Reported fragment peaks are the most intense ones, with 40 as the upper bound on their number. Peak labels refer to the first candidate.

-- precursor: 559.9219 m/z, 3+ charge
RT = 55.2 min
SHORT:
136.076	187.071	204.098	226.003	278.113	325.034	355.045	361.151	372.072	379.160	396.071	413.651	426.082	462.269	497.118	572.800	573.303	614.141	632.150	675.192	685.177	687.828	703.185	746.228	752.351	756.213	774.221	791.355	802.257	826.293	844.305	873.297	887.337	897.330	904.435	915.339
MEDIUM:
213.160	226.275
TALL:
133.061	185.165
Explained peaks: [(572.800, "y9++"), (687.828, "y11++ +DD"), (752.351, "y12++ +E")]
Shortlist:
* SSEDDAELEELRER, probability 60%
* other, probability 40%
Neutral mass: 1676.744 Da

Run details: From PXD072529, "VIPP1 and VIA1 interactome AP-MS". The study covers Synechocystis sp. PCC 6803 and Chlamydomonas reinhardtii. Conditions of this sample: extract: co-immunoprecipitation eluate, in-gel trypsin digest. Protein digestion was performed with trypsin. Peptide fragmentation: HCD.